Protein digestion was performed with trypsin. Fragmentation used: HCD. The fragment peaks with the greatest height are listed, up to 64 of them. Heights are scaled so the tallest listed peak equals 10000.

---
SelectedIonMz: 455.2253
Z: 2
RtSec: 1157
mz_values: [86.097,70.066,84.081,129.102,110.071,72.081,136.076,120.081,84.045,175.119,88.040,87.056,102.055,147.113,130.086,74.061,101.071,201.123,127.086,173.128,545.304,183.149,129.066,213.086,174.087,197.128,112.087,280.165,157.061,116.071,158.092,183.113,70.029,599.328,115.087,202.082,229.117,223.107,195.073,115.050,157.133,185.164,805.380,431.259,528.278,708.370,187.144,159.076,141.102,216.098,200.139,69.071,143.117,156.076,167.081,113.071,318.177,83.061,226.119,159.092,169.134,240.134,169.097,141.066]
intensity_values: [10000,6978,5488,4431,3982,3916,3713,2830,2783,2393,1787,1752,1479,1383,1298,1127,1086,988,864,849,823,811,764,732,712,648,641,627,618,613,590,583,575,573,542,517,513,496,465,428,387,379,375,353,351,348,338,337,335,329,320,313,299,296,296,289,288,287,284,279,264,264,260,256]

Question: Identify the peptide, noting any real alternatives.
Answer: NSYQEIR
Chance of being right: 90%

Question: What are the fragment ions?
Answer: 175.12 = y1; 545.30 = y4; 708.37 = y5; 202.08 = b2; 158.09 = y1-NH3; 528.28 = y4-NH3; 87.06 = a1; 174.09 = a2; 84.05 = imm. E-H2O; 86.10 = imm. L/I; 101.07 = imm. Q; 102.06 = imm. E; 112.09 = imm. R-NH3; 136.08 = imm. Y

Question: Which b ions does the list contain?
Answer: b2.

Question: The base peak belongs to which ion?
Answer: The peak at m/z 86.097 comes from imm. L/I, that is, the immonium ion of leucine or isoleucine.

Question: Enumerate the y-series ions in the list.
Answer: y1, y4 and y5.